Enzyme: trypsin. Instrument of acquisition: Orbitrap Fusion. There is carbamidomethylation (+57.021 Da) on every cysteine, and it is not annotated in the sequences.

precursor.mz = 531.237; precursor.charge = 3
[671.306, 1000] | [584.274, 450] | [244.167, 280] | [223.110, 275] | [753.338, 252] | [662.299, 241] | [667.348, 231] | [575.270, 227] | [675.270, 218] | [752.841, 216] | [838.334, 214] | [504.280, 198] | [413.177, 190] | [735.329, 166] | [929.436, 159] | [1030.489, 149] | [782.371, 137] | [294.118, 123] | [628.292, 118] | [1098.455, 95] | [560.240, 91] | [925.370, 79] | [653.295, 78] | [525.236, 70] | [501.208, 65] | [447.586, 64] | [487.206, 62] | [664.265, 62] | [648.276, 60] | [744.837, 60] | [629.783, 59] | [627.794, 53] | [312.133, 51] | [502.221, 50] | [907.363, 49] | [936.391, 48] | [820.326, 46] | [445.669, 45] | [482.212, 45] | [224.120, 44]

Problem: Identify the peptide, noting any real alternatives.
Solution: SYSSHTFDYPYPK (confidence 0.99)

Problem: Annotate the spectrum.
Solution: 223.110 -> a2, 244.167 -> y2, 294.118 -> internal-SSH-H2O, 312.133 -> internal-SSH, 413.177 -> internal-SSHT, 501.208 -> internal-HTFD, 504.280 -> y4, 525.236 -> precursor-H2O+++, 575.270 -> y9-H2O++, 584.274 -> y9++, 627.794 -> y10++, 662.299 -> y11-H2O++, 667.348 -> y5, 671.306 -> y11++, 752.841 -> y12++, 753.338 -> y12++ M+1, 782.371 -> y6, 907.363 -> b8-H2O, 925.370 -> b8, 929.436 -> y7, 1030.489 -> y8

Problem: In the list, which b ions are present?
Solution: b8.

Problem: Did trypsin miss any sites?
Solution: None were missed.

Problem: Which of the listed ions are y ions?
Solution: y2, y4, y5, y6, y7, y8, y9, y10, y11 and y12.